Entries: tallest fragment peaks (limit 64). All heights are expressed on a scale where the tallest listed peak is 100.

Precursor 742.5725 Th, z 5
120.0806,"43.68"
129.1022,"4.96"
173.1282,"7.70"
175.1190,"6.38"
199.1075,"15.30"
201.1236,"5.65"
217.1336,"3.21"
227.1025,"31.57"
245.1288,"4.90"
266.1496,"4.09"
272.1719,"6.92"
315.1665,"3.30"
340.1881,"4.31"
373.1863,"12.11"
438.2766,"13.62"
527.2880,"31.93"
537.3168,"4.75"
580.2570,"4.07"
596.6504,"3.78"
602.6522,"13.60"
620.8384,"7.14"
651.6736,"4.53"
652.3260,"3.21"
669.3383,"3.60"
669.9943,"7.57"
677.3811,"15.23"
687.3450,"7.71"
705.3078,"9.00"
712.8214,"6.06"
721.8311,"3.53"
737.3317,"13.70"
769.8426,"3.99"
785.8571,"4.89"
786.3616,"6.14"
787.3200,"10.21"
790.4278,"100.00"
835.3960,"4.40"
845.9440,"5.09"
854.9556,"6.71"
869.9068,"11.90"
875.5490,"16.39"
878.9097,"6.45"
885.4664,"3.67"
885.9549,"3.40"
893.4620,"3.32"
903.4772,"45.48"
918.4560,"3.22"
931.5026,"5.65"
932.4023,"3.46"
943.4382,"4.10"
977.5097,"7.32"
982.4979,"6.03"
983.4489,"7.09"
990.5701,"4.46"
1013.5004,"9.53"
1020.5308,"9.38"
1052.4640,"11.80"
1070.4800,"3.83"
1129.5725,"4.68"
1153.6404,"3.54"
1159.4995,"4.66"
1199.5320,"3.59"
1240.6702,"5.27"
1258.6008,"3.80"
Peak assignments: 120.08 -> F immonium | 173.13 -> a2 | 175.12 -> y1 | 199.11 -> internal-PE-CO | 201.12 -> b2 | 217.13 -> internal-PF-CO | 227.10 -> internal-PE | 245.13 -> internal-PF | 315.17 -> b3 | 340.19 -> internal-PEL | 373.19 -> internal-PFQ | 438.28 -> y7++ | 527.29 -> y13+++ | 537.32 -> y4 | 602.65 -> y15+++ | 620.84 -> y10++ | 651.67 -> y16+++ | 669.34 -> b6-H2O | 677.38 -> y11++ | 687.35 -> b6 | 705.31 -> internal-PELSYD | 737.33 -> b13++ | 785.86 -> b14++ | 786.36 -> b14++ M+1 | 790.43 -> y13++ | 835.40 -> b15++ | 845.94 -> y14-H2O++ | 854.96 -> y14++ | 869.91 -> b16-H2O++ | 875.55 -> y7 | 878.91 -> b16++ | 903.48 -> y15++ | 943.44 -> b17-H2O++ | 983.45 -> b9-NH3 | 990.57 -> y8 | 1020.53 -> y17++ | 1153.64 -> y9 | 1240.67 -> y10
Top hit: LSNPFQPSERSDDPVSFPEPELSYDPLKFSKR
Est. probability: 99%
Mods: none
Calculated monoisotopic mass: 3707.8108 Da
Matched intensity: 79%
Backbone bonds with an ion: 17 of 31
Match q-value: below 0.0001
Protein's organism: Akkermansia muciniphila
Order taken from the database: L1-S2, P4-Q6, P7-D13, P20-E21, P26-K28, F29-K31

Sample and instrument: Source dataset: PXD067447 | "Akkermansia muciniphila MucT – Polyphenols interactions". The origin of the sample is Akkermansia muciniphila ATCC BAA-835. Recorded for this sample: strain: MucT (ATCC BAA-835); material: cells; medium: basal medium; treatment: vehicle control; time: 21 h. The digesting enzyme was trypsin. MS/MS on Orbitrap Exploris 480, fragmentation by HCD.